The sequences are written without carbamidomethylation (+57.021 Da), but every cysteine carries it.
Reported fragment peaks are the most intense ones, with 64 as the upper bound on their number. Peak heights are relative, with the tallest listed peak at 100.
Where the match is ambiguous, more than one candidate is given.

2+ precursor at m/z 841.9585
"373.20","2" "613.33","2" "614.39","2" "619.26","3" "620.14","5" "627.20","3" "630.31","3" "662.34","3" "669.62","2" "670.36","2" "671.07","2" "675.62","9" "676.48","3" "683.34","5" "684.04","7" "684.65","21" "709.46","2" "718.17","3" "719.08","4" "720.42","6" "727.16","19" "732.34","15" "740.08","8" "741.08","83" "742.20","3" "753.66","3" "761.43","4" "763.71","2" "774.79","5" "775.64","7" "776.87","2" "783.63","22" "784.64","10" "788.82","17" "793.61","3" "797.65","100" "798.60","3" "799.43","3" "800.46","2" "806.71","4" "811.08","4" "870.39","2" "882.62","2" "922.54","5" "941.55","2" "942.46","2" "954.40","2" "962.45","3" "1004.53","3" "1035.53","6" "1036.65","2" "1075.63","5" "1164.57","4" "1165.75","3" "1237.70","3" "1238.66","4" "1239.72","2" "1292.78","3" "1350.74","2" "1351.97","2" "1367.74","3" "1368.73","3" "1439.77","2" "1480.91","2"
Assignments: 373.20 -> b3-H2O, 630.31 -> b5-H2O, 684.65 -> b11 2+, 720.42 -> y12 2+, 732.34 -> b12-NH3 2+ or b12-H2O 2+, 741.08 -> b12 2+, 761.43 -> b6, 797.65 -> b13 2+, 922.54 -> y8, 1004.53 -> b8, 1035.53 -> y9, 1036.65 -> y9 isotope, 1075.63 -> b9, 1164.57 -> y10, 1165.75 -> y10 isotope, 1238.66 -> b10, 1239.72 -> b10 isotope, 1292.78 -> y11, 1350.74 -> b11-NH3, 1367.74 -> b11, 1439.77 -> y12, 1480.91 -> b12
Candidates, best first:
#1 DKFKEISRAYEILA (0.99)
PTMs: none
Molecular formula: C77H123N19O23
Precursor mass error: -0.9 ppm
Matched intensity: 59%
Backbone bonds with an ion: 11 of 13
From protein: Mitochondrial protein import protein mas5 (mas5, O74752)
Residues: 43-56
Taxon: Schizosaccharomyces pombe
Measured neutral mass: 1681.902 Da

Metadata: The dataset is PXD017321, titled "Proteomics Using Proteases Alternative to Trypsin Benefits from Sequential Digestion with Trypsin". Source species: Schizosaccharomyces pombe OY26. Experimental condition: strain: oy26; material: whole cell lysate; extract: in-gel digest with AspN. Protease: Asp-N. Instrument: LTQ Orbitrap Elite, CID. The fragment scans are low resolution (about ±0.5 m/z).